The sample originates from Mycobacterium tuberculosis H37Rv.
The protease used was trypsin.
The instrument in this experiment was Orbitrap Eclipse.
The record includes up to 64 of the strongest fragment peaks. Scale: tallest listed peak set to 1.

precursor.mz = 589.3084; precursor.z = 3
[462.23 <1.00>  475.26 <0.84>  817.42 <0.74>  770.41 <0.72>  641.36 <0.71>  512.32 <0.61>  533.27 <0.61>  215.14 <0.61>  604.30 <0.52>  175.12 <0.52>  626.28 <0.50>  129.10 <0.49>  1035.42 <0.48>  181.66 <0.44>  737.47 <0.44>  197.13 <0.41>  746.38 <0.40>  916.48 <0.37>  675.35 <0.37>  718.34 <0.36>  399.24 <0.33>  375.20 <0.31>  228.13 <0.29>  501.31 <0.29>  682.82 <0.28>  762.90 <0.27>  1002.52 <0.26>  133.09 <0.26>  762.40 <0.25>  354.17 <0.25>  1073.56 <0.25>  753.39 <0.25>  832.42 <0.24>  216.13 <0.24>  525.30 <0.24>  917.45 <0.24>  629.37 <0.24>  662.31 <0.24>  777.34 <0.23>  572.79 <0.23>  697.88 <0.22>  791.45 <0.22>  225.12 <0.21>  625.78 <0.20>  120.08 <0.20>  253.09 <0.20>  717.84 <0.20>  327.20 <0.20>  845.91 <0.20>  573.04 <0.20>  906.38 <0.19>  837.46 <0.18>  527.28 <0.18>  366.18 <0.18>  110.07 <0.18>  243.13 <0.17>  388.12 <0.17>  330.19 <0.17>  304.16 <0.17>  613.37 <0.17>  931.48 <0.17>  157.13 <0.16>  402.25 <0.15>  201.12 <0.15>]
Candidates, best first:
* ELELLDHVAAAEGATAR, 0.99
Molecular formula: C75H124N22O27 | Calculated mass: 1764.9006 Da | Precursor error: +1.6 ppm | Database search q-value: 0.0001 | Protein: Conserved protein (Rv3013, O53260) | Protein positions: 88-104 | Organism: Mycobacterium tuberculosis | Measured neutral mass: 1764.903 Da
Interpreted peaks:
| m/z | ion |
|---|---|
| 110.07 | imm(H) |
| 175.12 | y_1 |
| 215.14 | a_2 |
| 225.12 | b_2-H2O |
| 243.13 | b_2 |
| 354.17 | b_3-H2O |
| 366.18 | int(LDH) |
| 475.26 | y_5 |
| 527.28 | y_11²⁺ |
| 604.30 | y_6 |
| 675.35 | y_7 |
| 697.88 | y_14²⁺ |
| 746.38 | y_8 |
| 753.39 | y_15-H2O²⁺ |
| 762.40 | y_15²⁺ |
| 762.90 | y_15²⁺ iso1 |
| 817.42 | y_9 |
| 832.42 | b_7-H2O |
| 916.48 | y_10 |
| 931.48 | b_8-H2O |
| 1002.52 | b_9-H2O |
| 1073.56 | b_10-H2O |
Probably co-isolated: RLEIEEM[+15.9949]ALSKEEDEASAER/4 at m/z 588.53, with y_2 304.16, y_3 375.20, b_3 399.24, y_4 462.23, b_4 512.32, y_5 533.27, b_5 641.36, y_6 662.31, b_6 770.41, y_7 777.34, y_8 906.38, y_9 1035.42